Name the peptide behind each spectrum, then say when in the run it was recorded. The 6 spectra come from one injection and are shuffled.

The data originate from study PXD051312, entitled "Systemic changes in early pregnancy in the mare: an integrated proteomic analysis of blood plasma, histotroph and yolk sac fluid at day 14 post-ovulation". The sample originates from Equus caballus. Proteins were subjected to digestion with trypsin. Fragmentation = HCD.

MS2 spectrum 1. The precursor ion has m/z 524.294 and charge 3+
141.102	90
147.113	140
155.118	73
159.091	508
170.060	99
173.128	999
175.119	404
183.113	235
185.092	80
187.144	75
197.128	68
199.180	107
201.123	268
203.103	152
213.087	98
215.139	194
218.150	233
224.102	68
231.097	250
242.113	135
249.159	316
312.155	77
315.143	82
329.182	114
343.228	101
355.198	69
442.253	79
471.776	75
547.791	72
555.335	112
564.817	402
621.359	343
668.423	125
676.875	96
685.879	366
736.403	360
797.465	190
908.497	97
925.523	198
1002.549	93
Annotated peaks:
| m/z | ion |
|---|---|
| 173.13 | a2 |
| 159.09 | imm W |
| 175.12 | y1 |
| 564.82 | y8 2+ |
| 685.88 | y10 2+ |
| 736.40 | y11 2+ |
| 621.36 | y9 2+ |
| 201.12 | b2 |
| 231.10 | internal TE |
| 183.11 | b2-H2O |
| 925.52 | y7-NH3 |
| 797.47 | y6-NH3 |
| 203.10 | internal TE-CO |
| 668.42 | y5-NH3 |
| 555.34 | y4-NH3 |
| 343.23 | y5 2+ |
| 213.09 | internal TE-H2O |
| 676.88 | y10-H2O 2+ |
| 315.14 | internal WQ |
| 442.25 | y3-NH3 |
| 312.16 | b3-H2O |
| 471.78 | y7 2+ |
Assignment: VTEIWQELLQRR - 99%
Retention time: 89.9 min

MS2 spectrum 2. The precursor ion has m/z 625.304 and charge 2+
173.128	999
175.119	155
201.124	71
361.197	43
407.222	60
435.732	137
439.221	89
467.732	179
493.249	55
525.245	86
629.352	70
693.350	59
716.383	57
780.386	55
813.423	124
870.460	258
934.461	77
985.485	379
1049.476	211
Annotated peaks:
| m/z | ion |
|---|---|
| 173.13 | a2 |
| 985.49 | y9-CH4SO |
| 870.46 | y8-CH4SO |
| 1049.48 | y9 |
| 467.73 | y8 2+ |
| 175.12 | y1 |
| 435.73 | y8-CH4SO 2+ |
| 439.22 | y7 2+ |
| 525.25 | y9 2+ |
| 934.46 | y8 |
| 201.12 | b2 |
| 629.35 | y5-CH4SO |
| 407.22 | y7-CH4SO 2+ |
| 693.35 | y5 |
| 716.38 | y6-CH4SO |
| 780.39 | y6 |
| 493.25 | y9-CH4SO 2+ |
| 361.20 | y2 |
Assignment: TVDGPSGKM(+15.99)WR - 99%
Retention time: 31.1 min

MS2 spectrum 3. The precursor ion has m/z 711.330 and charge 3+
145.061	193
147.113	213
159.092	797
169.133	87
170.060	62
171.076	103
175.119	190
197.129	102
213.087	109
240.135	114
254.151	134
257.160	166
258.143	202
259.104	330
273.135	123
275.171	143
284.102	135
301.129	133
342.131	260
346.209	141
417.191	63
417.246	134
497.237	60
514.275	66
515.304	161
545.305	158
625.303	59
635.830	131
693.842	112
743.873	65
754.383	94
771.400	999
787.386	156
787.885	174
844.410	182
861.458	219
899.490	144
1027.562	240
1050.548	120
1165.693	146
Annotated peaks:
| m/z | ion |
|---|---|
| 771.40 | y8 |
| 159.09 | imm W |
| 259.10 | b3 |
| 1027.56 | y11 |
| 147.11 | y1 |
| 258.14 | y2-NH3 |
| 145.06 | b2 |
| 844.41 | y17 2+ |
| 787.89 | y16 2+ iso1 |
| 257.16 | y2-H2O |
| 545.31 | y6 |
| 787.39 | y16 2+ |
| 899.49 | y9 |
| 275.17 | y2 |
| 346.21 | y3 |
| 417.25 | y4 |
| 301.13 | internal NW |
| 635.83 | y13 2+ |
| 273.14 | internal NW-CO |
| 514.28 | y11 2+ |
| 743.87 | y15 2+ |
| 497.24 | internal PEGAAA |
| 625.30 | y18 3+ |
Assignment: SGNWNSTDGWGAKPEGAAAQK - 99%
Retention time: 50.4 min

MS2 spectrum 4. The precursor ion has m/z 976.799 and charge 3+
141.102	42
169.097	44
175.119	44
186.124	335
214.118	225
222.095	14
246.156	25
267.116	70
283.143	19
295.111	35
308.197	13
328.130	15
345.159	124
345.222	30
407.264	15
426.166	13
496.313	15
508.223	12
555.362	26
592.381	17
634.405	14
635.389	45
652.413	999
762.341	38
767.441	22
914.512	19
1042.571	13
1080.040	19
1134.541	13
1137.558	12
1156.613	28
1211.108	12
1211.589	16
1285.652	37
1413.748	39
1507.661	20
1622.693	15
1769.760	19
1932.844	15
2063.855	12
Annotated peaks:
| m/z | ion |
|---|---|
| 652.41 | y6 |
| 186.12 | a2 |
| 214.12 | b2 |
| 345.16 | b3 |
| 267.12 | internal MY-CO |
| 635.39 | y6-NH3 |
| 175.12 | y1 |
| 1413.75 | y12 |
| 1285.65 | y11 |
| 295.11 | internal MY |
| 345.22 | y3 |
| 1156.61 | y10 |
| 555.36 | y5 |
| 246.16 | y2 |
| 767.44 | y7 |
| 914.51 | y8 |
| 1080.04 | y20 2+ |
| 328.13 | b3-NH3 |
| 407.26 | internal PPIV |
| 1042.57 | y9 |
| 308.20 | internal PPI |
| 426.17 | internal YFD |
| 1137.56 | y21 2+ |
| 508.22 | b4 |
Assignment: NVMYFDGNSDASTIKENQFDPPIVAR - 99%
Retention time: 90.6 min

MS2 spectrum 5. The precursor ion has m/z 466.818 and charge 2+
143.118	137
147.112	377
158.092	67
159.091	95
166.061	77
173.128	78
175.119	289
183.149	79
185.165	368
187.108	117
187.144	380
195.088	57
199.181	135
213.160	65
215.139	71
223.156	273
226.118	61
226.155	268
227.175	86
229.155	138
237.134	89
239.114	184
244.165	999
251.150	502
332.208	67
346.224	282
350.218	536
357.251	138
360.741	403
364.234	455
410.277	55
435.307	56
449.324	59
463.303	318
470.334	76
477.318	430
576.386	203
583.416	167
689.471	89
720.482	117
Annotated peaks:
| m/z | ion |
|---|---|
| 244.17 | y2 |
| 350.22 | b3 |
| 251.15 | internal HL |
| 364.23 | internal HLI |
| 477.32 | internal HLIL |
| 360.74 | y6 2+ |
| 147.11 | y1 |
| 185.17 | a2 |
| 463.30 | b4 |
| 223.16 | internal HL-CO |
| 226.16 | y2-H2O |
| 576.39 | b5 |
| 583.42 | y5 |
| 357.25 | y3 |
| 199.18 | internal LI-CO |
| 720.48 | y6 |
| 237.13 | internal VH |
| 689.47 | b6 |
| 227.18 | internal LI |
| 470.33 | y4 |
| 332.21 | b3-H2O |
| 213.16 | b2 |
| 435.31 | a4 |
| 410.28 | y7 2+ |
Assignment: LVHLILPK - 99%
Retention time: 60.0 min

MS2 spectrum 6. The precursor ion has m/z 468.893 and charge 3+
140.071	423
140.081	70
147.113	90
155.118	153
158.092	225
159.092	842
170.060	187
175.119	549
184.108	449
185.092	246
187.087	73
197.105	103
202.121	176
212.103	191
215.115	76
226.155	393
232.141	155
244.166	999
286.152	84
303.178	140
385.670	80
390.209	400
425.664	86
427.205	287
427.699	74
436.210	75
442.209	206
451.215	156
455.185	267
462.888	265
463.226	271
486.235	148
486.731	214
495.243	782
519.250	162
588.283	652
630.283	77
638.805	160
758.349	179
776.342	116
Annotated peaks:
| m/z | ion |
|---|---|
| 159.09 | imm W |
| 495.24 | y9 2+ |
| 588.28 | y10 2+ |
| 175.12 | y1 |
| 390.21 | y4 |
| 463.23 | prec-H2O 3+ iso1 |
| 462.89 | prec-H2O 3+ |
| 158.09 | y1-NH3 |
| 486.73 | y9-NH3 2+ |
| 212.10 | b2-H2O |
| 758.35 | b6 |
| 202.12 | a2 |
| 519.25 | y5 |
| 638.81 | y11 2+ |
| 232.14 | y2 |
| 486.24 | y9-H2O 2+ |
| 303.18 | y3 |
| 286.15 | y3-NH3 |
| 630.28 | y6-NH3 |
| 215.12 | y2-NH3 |
Assignment: QTWGREQESAGR - 99%
Retention time: 26.6 min